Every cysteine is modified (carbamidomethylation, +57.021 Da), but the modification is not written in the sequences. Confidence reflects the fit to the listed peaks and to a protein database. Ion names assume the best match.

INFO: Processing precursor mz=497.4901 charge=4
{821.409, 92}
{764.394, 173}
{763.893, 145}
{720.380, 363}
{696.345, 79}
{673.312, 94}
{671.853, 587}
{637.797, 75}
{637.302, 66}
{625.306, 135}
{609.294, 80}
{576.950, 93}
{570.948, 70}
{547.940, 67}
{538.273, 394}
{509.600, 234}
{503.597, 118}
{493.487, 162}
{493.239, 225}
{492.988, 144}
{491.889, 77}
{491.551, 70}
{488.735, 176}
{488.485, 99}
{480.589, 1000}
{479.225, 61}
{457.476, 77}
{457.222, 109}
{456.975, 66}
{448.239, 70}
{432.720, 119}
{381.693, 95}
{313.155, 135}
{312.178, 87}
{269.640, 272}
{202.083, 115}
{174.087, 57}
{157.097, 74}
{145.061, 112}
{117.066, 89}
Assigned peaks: y2 +HR (312.178) | y4 +PE (538.273) | y4^2 (269.640) | y5 +S (625.306) | y5^2 (313.155) | y6 +A (696.345) | y8^2 +PA (432.720) | y13^2 (671.853) | y13^3 (448.239) | y14^2 +P (720.380) | y14^3 (480.589) | y15^2 +S (763.893) | y15^3 (509.600) | y16^2 +D (821.409) | y16^3 (547.940) | y17^3 +S (576.950) | b2 +GS (145.061) | b14-18^2 (637.302) | b14-17^2 (637.797) | b15-17^2 (673.312) | a2 (117.066) | precursor-18^4 (492.988) | SN-28 internal (174.087) | SN internal (202.083) | precursor-18^4 isotope (493.239) | precursor-18^4 2nd isotope (493.487) | y15^2 isotope (764.394)
Sequence: GSNSDSPPGRPAPAASPEHR
Match probability: 0.99
Molecular formula: C81H127N29O30 | Cleavages seen: 11 of 19 | Measured neutral mass: 1985.931 Da | Stretches of unproven order: G1-S2, P8-A12, P13-A14, P17-E18, H19-R20

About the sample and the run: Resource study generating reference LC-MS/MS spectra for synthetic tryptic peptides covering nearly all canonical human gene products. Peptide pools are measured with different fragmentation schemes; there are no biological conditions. The sample: run type: standard. Spectra were acquired by HCD fragmentation. Source: synthetic peptides.